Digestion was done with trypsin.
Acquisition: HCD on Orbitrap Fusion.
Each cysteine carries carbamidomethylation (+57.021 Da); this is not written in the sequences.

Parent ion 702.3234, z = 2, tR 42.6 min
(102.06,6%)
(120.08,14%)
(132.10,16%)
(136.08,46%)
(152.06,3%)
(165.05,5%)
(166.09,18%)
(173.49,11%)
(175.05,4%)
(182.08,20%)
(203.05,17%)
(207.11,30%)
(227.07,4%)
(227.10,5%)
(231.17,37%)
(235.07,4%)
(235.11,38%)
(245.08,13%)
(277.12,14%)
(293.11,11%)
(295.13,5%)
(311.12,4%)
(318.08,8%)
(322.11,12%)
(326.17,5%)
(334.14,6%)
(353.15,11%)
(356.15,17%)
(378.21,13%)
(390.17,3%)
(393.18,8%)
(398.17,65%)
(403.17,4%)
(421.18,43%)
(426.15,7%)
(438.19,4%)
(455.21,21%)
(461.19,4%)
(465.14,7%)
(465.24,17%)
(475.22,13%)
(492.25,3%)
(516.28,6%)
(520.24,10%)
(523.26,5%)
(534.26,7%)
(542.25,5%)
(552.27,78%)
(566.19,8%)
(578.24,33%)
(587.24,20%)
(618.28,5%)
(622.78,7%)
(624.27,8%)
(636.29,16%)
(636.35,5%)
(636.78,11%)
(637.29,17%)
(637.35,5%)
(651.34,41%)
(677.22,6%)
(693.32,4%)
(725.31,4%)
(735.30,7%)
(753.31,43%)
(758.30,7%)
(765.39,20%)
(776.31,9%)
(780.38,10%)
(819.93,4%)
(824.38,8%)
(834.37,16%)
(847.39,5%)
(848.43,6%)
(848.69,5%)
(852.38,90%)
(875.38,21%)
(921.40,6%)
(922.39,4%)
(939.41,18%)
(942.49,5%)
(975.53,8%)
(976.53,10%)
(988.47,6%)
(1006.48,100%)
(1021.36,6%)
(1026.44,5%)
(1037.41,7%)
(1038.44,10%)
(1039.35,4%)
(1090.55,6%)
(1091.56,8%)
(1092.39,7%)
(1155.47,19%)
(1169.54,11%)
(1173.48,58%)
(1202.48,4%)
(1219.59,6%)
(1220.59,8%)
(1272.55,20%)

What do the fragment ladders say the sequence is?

In neutral form, the 2+ precursor at m/z 702.3234 has a mass of 1402.632 Da.

For the y series, read from the C-terminus and start from water plus a proton (19.018):
y1 132.10: +113.08 = L/I
y2 231.17: +99.07 = V
y3 378.21: +147.04 = M(+15.99)
y4 465.24: +87.03 = S
y5 552.27: +87.03 = S
y6 651.34: +99.07 = V
y7 780.38: +129.04 = E
y9 1006.48: +226.10 = perhaps E + P (order unknown)
y10 1169.54: +163.06 = Y
Last y ion to MH+: 234.10 = perhaps A + Y, or F + S, or H + P (order unknown)

b fragments, read from the N-terminus, starting with one proton (1.007):
b2 235.11: +234.10 = perhaps A + Y, or F + S, or H + P (order unknown)
b3 398.17: +163.06 = Y
b5 624.27: +226.10 = perhaps E + P (order unknown)
b6 753.31: +129.04 = E
b7 852.38: +99.07 = V
b8 939.41: +87.03 = S
b9 1026.44: +87.03 = S
b10 1173.48: +147.04 = M(+15.99)
b11 1272.55: +99.07 = V
Between the last b ion and the whole peptide (MH+ - H2O): 113.08 = L/I

Partial sequence: {234.10}Y{226.10}EVSSM(ox)VL. L is written for L/I.

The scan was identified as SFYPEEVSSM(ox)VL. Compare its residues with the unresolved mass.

234.10 = SF (calculated 234.100)
226.10 = PE (calculated 226.095)
Whole peptide: calculated 1402.633 Da, measured 1402.632.

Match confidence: 0.99
Fragment matches: y9 at 1006.48, b7 at 852.38, y5 at 552.27, b3 at 398.17, b10 at 1173.48, imm Y at 136.08, b6 at 753.31, int VSSM(ox) at 421.18, y6 at 651.34, b2 at 235.11, y2 at 231.17, a2 at 207.11, int PEEV at 455.21, b11 at 1272.55, b10-H2O at 1155.47, b8 at 939.41, int PEE at 356.15, y4 at 465.24, y1 at 132.10, b7-H2O at 834.37, imm F at 120.08, y3 at 378.21, int SSM(ox) at 322.11, y10 at 1169.54, y7 at 780.38, b5 at 624.27, a7 at 824.38, y5-H2O at 534.26, b6-H2O at 735.30, int SM(ox)V at 334.14, imm E at 102.06, b8-H2O at 921.40, y9-H2O at 988.47, int PE at 227.10, b9 at 1026.44, int PEEVS at 542.25, int SM(ox) at 235.07, precursor-H2O++ at 693.32, a6 at 725.31, int YPE at 390.17